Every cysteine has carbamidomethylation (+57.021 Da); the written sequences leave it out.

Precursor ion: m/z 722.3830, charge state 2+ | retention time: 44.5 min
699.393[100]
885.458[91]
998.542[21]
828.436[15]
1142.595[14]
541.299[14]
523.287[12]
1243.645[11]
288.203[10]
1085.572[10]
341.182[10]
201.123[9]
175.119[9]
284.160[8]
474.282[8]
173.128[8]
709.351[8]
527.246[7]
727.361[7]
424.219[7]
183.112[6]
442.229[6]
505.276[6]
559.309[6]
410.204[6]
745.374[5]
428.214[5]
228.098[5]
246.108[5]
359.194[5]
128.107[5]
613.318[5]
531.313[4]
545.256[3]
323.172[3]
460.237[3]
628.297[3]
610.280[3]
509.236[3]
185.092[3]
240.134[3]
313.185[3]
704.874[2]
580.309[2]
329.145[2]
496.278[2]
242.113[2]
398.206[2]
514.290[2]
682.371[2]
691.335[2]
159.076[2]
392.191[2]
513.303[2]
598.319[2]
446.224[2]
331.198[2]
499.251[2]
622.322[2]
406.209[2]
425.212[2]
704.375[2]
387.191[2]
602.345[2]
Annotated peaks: y1 = 175.119, y2 = 288.203, y3 = 474.282, y4 = 602.345, y5 = 699.393, y6 = 828.436, y7 = 885.458, y8 = 998.542, y9 = 1085.572, y10 = 1142.595, y11 = 1243.645, y11(2+) = 622.322, b2 = 201.123, b4 = 359.194, b5 = 446.224, b6 = 559.309, b8 = 745.374, y5-17 = 682.371, y6-17(2+) = 406.209, y11-18(2+) = 613.318, b2-18 = 183.112, b3-18 = 284.160, b4-18 = 341.182, b5-18 = 428.214, b6-18 = 541.299, b7-18 = 598.319, b8-18 = 727.361, a2 = 173.128, a4 = 331.198, a6 = 531.313, internal TG = 159.076, internal TGS-18 = 228.098, internal TGS = 246.108
Assignment: VTTGSLGEPQWLR
Est. probability: 99%
Could also be: none found
Modifications: none; Molecular formula: C64H102N18O20; Calculated monoisotopic mass: 1442.7518 Da; Precursor error: -0.2 ppm; Bonds covered: 11 of 12; From protein: Mitochondrial disaggregase (CLPB, Q9H078); Order taken from the database: V1-T2

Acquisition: The analysed material came from Homo sapiens. Fragmentation mode: HCD.